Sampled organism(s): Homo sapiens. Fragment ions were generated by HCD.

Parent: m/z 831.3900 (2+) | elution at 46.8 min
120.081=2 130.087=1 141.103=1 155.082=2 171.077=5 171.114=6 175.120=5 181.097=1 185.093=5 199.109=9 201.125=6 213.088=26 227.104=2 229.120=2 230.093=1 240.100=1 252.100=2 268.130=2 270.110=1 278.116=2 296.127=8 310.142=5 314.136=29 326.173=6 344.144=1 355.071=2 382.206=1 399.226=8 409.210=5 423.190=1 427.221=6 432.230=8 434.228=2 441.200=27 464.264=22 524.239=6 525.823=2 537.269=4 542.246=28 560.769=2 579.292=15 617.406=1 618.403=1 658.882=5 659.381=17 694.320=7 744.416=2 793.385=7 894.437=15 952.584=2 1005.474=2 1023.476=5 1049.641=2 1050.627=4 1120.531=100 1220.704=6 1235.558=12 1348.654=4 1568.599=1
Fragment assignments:
| m/z | ion |
|---|---|
| 120.08 | imm F |
| 171.11 | a2 |
| 175.12 | y1 |
| 181.10 | b2-18 |
| 185.09 | PD-28 internal |
| 199.11 | b2 |
| 201.13 | TV internal |
| 213.09 | PD internal |
| 227.10 | PE internal |
| 229.12 | DL internal |
| 296.13 | b3-18 |
| 314.14 | b3 |
| 326.17 | PDL internal |
| 344.14 | DLD internal |
| 399.23 | a4 |
| 409.21 | b4-18 |
| 427.22 | b4 |
| 441.20 | PDLD internal |
| 464.26 | y4 |
| 524.24 | b5-18 |
| 542.25 | b5 |
| 560.77 | y10^2 |
| 579.29 | y5 |
| 694.32 | y6 |
| 793.39 | y7 |
| 894.44 | y8 |
| 1005.47 | y9-18 |
| 1023.48 | y9 |
| 1120.53 | y10 |
| 1235.56 | y11 |
| 1348.65 | y12 |
Call: TPDLDPETVDDAFAR
Conf.: confident
PTMs: none | Chemical formula: C71H108N18O28 | Intensity explained: 82% | Bond coverage: 11 of 14 | Taxon: Homo sapiens | Neutral mass: 1660.765 Da | Residues whose order the peaks leave open: T1-P2, A12-A14